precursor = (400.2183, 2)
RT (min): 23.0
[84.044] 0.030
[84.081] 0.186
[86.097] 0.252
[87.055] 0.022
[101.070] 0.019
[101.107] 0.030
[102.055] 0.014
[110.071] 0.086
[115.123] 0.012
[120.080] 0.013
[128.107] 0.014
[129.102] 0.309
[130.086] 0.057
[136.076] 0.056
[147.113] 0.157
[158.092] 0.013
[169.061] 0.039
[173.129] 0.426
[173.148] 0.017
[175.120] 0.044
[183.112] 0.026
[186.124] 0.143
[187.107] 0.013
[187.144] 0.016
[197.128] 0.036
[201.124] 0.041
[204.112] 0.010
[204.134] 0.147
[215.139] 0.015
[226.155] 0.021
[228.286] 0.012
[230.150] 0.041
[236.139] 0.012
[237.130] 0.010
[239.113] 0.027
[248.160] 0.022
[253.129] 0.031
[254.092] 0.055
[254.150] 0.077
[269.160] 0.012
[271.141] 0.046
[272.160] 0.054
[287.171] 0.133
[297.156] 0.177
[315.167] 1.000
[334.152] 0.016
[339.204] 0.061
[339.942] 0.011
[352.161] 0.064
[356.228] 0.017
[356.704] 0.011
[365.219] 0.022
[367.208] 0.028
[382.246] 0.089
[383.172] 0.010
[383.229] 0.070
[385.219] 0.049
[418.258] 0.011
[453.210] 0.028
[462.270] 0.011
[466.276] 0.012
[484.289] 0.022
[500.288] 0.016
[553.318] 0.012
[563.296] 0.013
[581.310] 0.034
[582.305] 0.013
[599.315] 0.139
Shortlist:
1) SLDVHTK [almost certain]
Molecular formula: C34H58N10O12
Theoretical neutral mass: 798.4236 Da
Precursor mass error: -1.9 ppm
Intensity explained: 43%
Backbone bonds with an ion: 6 of 6
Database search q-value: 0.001
From protein: Piwi-like protein Siwi (Siwi, A8D8P8)
Protein positions: 441-447
Neutral mass: 798.422 Da
Peak annotations:
* 147.11 = y1
* 248.16 = y2
* 385.22 = y3
* 484.29 = y4
* 599.32 = y5
* 356.70 = y6^2
* 201.12 = b2
* 129.10 = y1-H2O
* 130.09 = y1-NH3
* 230.15 = y2-H2O
* 367.21 = y3-H2O
* 466.28 = y4-H2O
* 581.31 = y5-H2O
* 183.11 = b2-H2O
* 173.13 = a2
* 352.16 = internal DVH
* 453.21 = internal DVHT
* 84.08 = immonium K-NH3
* 86.10 = immonium L/I
* 101.11 = immonium K
* 110.07 = immonium H

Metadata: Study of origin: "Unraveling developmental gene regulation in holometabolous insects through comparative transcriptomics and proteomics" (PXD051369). Sample from Bombyx mori. The sample: material: whole animal; time: egg, freshly laid (white); stage: egg. Proteins were subjected to digestion with trypsin. Acquired on Orbitrap Exploris 480 with HCD.